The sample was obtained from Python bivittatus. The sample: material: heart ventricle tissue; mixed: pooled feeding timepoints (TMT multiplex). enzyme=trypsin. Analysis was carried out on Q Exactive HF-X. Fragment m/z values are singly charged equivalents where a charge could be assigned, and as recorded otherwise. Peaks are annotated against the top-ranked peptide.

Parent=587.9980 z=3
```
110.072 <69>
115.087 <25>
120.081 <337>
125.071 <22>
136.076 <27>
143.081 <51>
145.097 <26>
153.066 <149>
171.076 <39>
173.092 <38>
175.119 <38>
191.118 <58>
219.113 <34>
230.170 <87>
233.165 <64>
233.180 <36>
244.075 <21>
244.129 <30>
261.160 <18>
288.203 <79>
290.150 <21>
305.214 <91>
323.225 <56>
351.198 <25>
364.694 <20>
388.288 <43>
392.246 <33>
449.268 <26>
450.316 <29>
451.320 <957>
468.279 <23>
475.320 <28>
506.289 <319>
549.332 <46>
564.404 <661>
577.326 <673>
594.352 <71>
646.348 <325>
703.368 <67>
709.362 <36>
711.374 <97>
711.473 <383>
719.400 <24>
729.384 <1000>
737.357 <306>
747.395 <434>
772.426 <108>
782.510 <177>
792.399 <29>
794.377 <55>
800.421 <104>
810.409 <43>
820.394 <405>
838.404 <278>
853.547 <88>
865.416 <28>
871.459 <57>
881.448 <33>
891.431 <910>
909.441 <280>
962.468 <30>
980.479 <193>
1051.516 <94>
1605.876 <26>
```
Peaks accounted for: y(1) +K[TMTpro] = 451.320 | y(2) +L = 564.404 | y(3) +F = 711.473 | y(4) +A = 782.510 | y(5) +A = 853.547 | b(1) +[TMTpro]-S = 392.246 | b(2) +G = 449.268 | b(3) +G = 506.289 | b(4) +A = 577.326 | b(5) +C[Carbamidomethyl] = 737.357 | b(6) +T = 838.404 | b(7) +A = 909.441 | b(8) +A = 980.479 | b(9) +A = 1051.516 | b(6)-H2O = 820.394 | b(7)-H2O = 891.431 | b(8)-H2O = 962.468 | a(4) = 549.332 | a(5) = 709.362 | a(6) = 810.409 | a(7) = 881.448 | int(AA-CO) = 115.087 | int(AA) = 143.081 | int(TA-CO) = 145.097 | int(TA) = 173.092 | int(AF-CO) = 191.118 | int(AF) = 219.113 | int(FL-CO) = 233.165 | int(TAA) = 244.129 | int(FL) = 261.160 | int(AAF) = 290.150 | F immonium = 120.081 | whole tag = 305.214
Best candidate: [TMTpro]-SGGAC[Carbamidomethyl]TAAAFLK[TMTpro]
Estimated confidence: 99%
Calculated mass: 1760.9740 Da; Share of listed intensity explained: 68%; Bond coverage: 11 of 11; Source protein: Cytosol aminopeptidase-like (LOC103054789, A0A9F2WKQ0); Measured neutral mass: 1760.972 Da; Residues the ladder does not order: none